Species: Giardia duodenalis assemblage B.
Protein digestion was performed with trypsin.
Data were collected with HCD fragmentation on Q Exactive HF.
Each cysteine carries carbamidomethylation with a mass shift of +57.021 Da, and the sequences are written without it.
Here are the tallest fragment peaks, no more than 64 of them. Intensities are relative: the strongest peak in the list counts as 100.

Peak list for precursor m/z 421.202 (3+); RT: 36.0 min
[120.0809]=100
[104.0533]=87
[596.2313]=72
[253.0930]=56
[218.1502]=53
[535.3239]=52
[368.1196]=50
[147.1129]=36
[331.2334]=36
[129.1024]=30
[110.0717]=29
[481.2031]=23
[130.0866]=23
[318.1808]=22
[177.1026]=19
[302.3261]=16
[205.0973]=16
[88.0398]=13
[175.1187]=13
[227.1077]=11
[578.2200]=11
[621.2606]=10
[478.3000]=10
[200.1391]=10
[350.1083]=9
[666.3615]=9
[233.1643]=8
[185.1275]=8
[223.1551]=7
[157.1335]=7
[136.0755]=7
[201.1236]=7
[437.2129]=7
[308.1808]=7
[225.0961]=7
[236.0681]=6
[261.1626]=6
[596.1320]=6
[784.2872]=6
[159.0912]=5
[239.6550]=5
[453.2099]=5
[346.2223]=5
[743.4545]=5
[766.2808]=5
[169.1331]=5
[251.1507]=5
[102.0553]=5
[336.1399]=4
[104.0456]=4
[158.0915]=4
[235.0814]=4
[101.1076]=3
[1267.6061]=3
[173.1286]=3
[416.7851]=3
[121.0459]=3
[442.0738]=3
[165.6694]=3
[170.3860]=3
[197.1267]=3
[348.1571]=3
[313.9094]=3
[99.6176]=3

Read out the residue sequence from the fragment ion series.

The precursor m/z of 421.202 at charge 3+ translates to a neutral mass of 1260.584 Da.

y series read C-terminus first; origin at water plus a proton (19.018):
y1 147.1129: +128.0951 = K
y2 218.1502: +71.0373 = A
y3 331.2334: +113.0832 = L/I
y4 478.3000: +147.0666 = F
y5 535.3239: +57.0239 = G
y6 666.3615: +131.0376 = M
From the final y ion to the full peptide (MH+): 595.23 = a gap (residues unknown)

b series, read from the N-terminus, starting from a proton (1.007):
b2 253.0930: +252.0857 = a gap consistent with D + H
b3 368.1196: +115.0266 = D
b4 481.2031: +113.0835 = L/I
b5 596.2313: +115.0282 = D
b7 784.2872: +188.0559 = a gap consistent with G + M

The steps fix [252.0857]DLDMGFLAK, where a mass stands for residues that they leave open. L is written for L/I.

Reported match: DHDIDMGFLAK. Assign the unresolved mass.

DH accounts for the 252.0857 gap (calc. 252.086).
Whole peptide: calculated 1260.581 Da, measured 1260.584.

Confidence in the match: 99%
Annotated peaks: a1+ = 88.0398 | K immonium = 101.1076 | M immonium = 104.0533 | H immonium = 110.0717 | F immonium = 120.0809 | y1-H2O+ = 129.1024 | y1-NH3+ = 130.0866 | y1+ = 147.1129 | internal LA-CO = 157.1335 | internal GF-CO = 177.1026 | internal LA = 185.1275 | y2-H2O+ = 200.1391 | y2-NH3+ = 201.1236 | internal GF = 205.0973 | y2+ = 218.1502 | a2+ = 225.0961 | b2-H2O+ = 235.0814 | y4++ = 239.6550 | b2+ = 253.0930 | internal GFL = 318.1808 | y3+ = 331.2334 | internal MGF = 336.1399 | b3-H2O+ = 350.1083 | b3+ = 368.1196 | a4+ = 453.2099 | y4+ = 478.3000 | b4+ = 481.2031 | y5+ = 535.3239 | b5-H2O+ = 578.2200 | b5+ = 596.2313 | y6+ = 666.3615 | b7-H2O+ = 766.2808 | b7+ = 784.2872